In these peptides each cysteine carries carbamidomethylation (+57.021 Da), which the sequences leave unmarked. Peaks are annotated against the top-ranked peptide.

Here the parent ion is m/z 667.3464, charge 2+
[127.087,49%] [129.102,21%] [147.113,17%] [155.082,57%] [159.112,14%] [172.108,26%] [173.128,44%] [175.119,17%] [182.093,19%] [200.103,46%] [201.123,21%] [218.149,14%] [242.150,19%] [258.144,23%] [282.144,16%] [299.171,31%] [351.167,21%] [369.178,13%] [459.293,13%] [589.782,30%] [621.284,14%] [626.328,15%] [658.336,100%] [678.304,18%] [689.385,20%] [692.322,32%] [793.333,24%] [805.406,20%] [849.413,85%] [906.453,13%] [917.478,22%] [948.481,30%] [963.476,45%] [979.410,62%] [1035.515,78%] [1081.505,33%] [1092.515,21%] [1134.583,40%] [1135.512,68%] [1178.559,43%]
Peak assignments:
* 147.113 = y1+ +K
* 218.149 = y2+ +A
* 459.293 = y4+ +LQ
* 689.385 = y6+ +TE
* 849.413 = y7+ +C
* 948.481 = y8+ +V
* 1035.515 = y9+ +S
* 1134.583 = y10+ +V
* 200.103 = b2+ +QA
* 299.171 = b3+ +V
* 129.102 = y1-H2O+
* 201.123 = y2-NH3+
* 182.093 = b2-H2O+
* 282.144 = b3-NH3+
* 369.178 = b4-NH3+
* 172.108 = a2+
* 658.336 = precursor-H2O++
* 242.150 = internal LQ
* 258.144 = internal AVS
Proposed peptides: {"QAVSVCTELQAK": "confident"}
Monoisotopic mass: 1332.6708 Da
Bonds covered: 8 of 11
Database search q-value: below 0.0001
Neutral mass: 1332.678 Da
Residues the ladder does not order: Q1-A2, T7-E8, L9-Q10

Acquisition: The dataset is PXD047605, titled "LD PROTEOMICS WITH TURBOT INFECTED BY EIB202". The sample derives from Scophthalmus maximus. Sample details: material: liver lipid droplets; time: 48 hours post-injection; treatment: PBS injection (control). Digestion enzyme: trypsin. The fragmentation method was HCD, and the measurements were made on Q Exactive HF.